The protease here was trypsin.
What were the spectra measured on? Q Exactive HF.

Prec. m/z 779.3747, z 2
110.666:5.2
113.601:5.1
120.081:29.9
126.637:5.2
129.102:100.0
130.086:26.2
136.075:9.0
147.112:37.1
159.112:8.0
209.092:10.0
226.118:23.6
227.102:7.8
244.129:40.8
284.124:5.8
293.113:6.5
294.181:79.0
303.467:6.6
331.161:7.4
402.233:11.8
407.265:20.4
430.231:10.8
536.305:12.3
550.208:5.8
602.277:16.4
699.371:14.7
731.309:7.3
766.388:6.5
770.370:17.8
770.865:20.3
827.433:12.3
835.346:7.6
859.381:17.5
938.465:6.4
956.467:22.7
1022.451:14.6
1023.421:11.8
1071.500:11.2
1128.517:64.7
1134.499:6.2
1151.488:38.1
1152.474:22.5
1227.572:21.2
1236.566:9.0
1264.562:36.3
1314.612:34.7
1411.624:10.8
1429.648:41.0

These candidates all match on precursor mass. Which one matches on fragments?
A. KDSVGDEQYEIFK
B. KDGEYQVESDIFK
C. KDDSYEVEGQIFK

A, i.e. KDSVGDEQYEIFK.

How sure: 0.99
Marked peaks: [(120.081, "imm. F"), (129.102, "y1-H2O"), (130.086, "y1-NH3"), (136.075, "imm. Y"), (147.112, "y1"), (226.118, "b2-H2O"), (227.102, "b2-NH3"), (244.129, "b2"), (293.113, "int(YE)"), (294.181, "y2"), (331.161, "b3"), (402.233, "a4"), (407.265, "y3"), (430.231, "b4"), (536.305, "y4"), (602.277, "b6"), (699.371, "y5"), (731.309, "b7"), (770.370, "prec-H2O^2"), (770.865, "prec-NH3^2"), (827.433, "y6"), (859.381, "b8"), (938.465, "y7-H2O"), (956.467, "y7"), (1022.451, "b9"), (1071.500, "y8"), (1128.517, "y9"), (1151.488, "b10"), (1227.572, "y10"), (1236.566, "a11"), (1264.562, "b11"), (1314.612, "y11"), (1411.624, "b12"), (1429.648, "y12")]